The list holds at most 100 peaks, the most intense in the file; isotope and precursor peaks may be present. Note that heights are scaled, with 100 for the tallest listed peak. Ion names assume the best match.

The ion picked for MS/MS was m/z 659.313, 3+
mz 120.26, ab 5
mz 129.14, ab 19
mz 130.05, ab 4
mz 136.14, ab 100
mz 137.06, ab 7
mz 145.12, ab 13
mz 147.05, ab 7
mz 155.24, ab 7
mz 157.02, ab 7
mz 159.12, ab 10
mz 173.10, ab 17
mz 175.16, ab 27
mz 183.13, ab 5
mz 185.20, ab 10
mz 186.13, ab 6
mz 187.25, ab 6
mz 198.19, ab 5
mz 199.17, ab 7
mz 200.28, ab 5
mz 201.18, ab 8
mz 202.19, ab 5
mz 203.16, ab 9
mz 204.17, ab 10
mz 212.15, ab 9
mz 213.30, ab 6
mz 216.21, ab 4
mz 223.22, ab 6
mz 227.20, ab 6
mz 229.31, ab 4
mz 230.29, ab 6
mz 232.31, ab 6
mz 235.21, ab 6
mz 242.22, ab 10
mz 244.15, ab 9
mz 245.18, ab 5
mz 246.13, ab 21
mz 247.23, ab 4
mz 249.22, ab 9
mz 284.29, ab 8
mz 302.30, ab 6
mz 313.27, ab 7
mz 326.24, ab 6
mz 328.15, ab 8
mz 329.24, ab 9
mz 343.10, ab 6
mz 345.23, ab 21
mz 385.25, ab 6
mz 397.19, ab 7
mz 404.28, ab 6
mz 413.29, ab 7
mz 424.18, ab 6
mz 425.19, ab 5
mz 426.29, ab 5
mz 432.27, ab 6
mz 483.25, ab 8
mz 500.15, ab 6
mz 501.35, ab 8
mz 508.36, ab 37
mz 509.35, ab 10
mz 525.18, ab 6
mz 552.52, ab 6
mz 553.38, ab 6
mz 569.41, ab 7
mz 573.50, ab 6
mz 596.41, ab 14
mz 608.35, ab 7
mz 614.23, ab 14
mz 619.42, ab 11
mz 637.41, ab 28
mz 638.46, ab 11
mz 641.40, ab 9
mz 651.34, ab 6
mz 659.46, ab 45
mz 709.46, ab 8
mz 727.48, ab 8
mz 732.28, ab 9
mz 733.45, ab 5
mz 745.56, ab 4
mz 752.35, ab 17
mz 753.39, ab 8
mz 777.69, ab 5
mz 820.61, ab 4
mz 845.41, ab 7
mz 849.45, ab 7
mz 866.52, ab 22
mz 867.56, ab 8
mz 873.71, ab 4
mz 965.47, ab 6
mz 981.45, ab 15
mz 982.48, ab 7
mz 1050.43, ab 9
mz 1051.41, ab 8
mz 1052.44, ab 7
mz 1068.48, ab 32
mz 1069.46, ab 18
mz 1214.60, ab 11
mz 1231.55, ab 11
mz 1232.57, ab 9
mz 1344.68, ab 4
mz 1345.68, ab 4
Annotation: y1 at 175.16, y2 at 246.13, y3 at 345.23, y4 at 508.36, y5 at 637.41, y6 at 752.35, y7 at 866.52, y8 at 981.45, y9 at 1068.48, y10 at 1231.55, y11 at 1344.68, b2 at 173.10, b5 at 432.27, b8 at 745.56, y5-H2O at 619.42, y9-H2O at 1050.43, b3-H2O at 212.15, b4-H2O at 313.27, b6-H2O at 501.35, b8-H2O at 727.48, a2 at 145.12, a5 at 404.28, immonium Y at 136.14, y4 isotope at 509.35, y5 isotope at 638.46, y6 isotope at 753.39, y7 isotope at 867.56, y8 isotope at 982.48, y9 isotope at 1069.46, y10 isotope at 1232.57, y11 isotope at 1345.68
Best hit: ATGTTSILYSDNDEYVAR
Certainty: firm
Elemental formula: C84H130N22O33
Calculated monoisotopic mass: 1974.9171 Da
Share of listed intensity explained: 49%
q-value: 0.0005
Neutral mass: 1974.917 Da
Stretches of unproven order: A1-T2, G3-T5, S6-I7

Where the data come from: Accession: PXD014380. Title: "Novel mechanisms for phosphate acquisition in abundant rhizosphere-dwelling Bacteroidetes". Organism: Flavobacterium sp. 316. Recorded for this sample: strain: DSM2064 (UW101); treatment: phosphate replete; dose: 1.4 mM KH2PO4; medium: Minimal A medium with glucose. Cleavage enzyme: trypsin. Instrument | Orbitrap Fusion ETD. MS2 resolution: low (0.5 m/z tolerance).